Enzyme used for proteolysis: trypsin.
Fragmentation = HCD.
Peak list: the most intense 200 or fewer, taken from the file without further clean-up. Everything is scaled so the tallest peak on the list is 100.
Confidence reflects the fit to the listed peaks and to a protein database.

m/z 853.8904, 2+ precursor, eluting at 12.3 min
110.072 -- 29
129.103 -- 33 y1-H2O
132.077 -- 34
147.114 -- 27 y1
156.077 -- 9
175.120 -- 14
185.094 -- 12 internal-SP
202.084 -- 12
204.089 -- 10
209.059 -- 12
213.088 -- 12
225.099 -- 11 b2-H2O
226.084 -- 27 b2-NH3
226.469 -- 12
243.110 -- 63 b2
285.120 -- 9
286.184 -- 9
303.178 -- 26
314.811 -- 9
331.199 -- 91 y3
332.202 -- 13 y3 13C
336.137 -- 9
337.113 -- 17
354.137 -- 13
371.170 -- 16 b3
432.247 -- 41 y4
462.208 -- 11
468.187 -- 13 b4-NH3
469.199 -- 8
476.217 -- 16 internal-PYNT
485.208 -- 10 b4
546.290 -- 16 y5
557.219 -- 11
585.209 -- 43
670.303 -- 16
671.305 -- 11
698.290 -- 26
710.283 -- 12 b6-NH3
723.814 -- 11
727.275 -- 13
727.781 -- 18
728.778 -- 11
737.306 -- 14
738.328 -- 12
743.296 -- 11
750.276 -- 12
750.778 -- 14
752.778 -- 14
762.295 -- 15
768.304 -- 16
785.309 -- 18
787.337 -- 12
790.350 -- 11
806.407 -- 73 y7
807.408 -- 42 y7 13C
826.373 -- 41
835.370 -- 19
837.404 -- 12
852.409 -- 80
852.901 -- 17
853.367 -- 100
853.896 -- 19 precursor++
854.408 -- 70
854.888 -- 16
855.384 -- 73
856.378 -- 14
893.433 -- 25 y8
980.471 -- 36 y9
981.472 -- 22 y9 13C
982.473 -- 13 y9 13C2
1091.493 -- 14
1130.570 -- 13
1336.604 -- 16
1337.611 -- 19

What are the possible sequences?
NQQNNQSSPYNTPSK [99%]

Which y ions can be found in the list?
y1, y3, y4, y5, y7, y8 and y9.

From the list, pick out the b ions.
b2, b3 and b4.

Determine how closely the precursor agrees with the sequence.
The calculated m/z equals 853.8901; accordingly, the error equals +0.4 ppm.

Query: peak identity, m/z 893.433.
Ion: y8. m/z: 893.433. Corresponds to the last 8 residues (SPYNTPSK), charge 1+.